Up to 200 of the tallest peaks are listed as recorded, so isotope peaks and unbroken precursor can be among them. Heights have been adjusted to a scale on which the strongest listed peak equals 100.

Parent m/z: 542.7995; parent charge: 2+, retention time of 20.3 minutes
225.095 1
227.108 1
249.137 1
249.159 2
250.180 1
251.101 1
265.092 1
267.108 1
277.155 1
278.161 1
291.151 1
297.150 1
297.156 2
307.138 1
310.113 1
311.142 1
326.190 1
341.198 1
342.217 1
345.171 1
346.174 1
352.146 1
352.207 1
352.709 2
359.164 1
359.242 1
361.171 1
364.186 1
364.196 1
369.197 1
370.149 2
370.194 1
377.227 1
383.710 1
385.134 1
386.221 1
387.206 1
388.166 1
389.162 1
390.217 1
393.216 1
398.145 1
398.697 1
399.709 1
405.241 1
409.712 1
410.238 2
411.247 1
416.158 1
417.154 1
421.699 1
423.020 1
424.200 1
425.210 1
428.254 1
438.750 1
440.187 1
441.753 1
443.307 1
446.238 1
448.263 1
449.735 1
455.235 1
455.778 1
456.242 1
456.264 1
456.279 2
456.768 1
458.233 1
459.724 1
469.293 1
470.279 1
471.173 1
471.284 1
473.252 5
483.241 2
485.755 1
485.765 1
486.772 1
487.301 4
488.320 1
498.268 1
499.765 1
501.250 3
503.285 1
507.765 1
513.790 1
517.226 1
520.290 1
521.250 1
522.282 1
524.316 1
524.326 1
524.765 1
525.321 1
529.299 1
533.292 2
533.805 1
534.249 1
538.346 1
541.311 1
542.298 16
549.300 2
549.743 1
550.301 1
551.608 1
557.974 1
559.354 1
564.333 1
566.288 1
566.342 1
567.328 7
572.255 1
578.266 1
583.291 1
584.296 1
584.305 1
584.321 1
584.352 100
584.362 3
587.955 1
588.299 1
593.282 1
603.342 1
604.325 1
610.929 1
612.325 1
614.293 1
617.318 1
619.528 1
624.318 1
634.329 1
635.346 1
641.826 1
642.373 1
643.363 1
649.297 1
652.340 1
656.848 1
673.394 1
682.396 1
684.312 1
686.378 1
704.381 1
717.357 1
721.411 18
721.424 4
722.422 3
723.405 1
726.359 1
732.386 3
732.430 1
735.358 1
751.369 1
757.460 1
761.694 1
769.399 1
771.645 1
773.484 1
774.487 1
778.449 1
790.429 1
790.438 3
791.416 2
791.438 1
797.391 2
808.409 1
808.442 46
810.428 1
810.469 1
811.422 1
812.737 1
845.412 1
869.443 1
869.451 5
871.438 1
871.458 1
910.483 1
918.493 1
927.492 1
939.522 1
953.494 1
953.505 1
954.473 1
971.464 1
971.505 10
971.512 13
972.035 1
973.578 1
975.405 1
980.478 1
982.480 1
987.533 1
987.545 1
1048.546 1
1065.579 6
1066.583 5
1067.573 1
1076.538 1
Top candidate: IYSHPQALR, probability 99%
Modifications: none | Theoretical neutral mass: 1083.5825 Da | Mass error: +1.8 ppm | Intensity explained: 60% | Bond coverage: 8 of 8 | Precursor neutral mass: 1083.584 Da | Residues whose order the peaks leave open: none
Identified fragments:
249.159,a2+
251.101,int(YS)
277.155,b2+
297.156,int(PQA)
342.217,y3-NH3+
359.242,y3+
364.186,b3+
410.238,int(PQAL)
470.279,y4-NH3+
471.284,y4-NH3+ iso1
473.252,a4+
483.241,b4-H2O+
487.301,y4+
501.250,b4+
567.328,y5-NH3+
584.352,y5+
704.381,y6-NH3+
721.411,y6+
726.359,b6+
769.399,a7+
790.438,y7-H2O+
791.416,y7-NH3+
791.438,y7-H2O+ iso1
797.391,b7+
808.442,y7+
910.483,b8+
953.494,y8-H2O+
954.473,y8-NH3+
971.505,y8+

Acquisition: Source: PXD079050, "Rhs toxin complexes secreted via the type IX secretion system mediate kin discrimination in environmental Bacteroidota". The sample under study is from Chryseobacterium nematophagum. Conditions of this sample: material: culture supernatant (secreted proteins); time: overnight culture; extract: TCA precipitation. The protease here was trypsin. MS/MS acquired on timsTOF HT.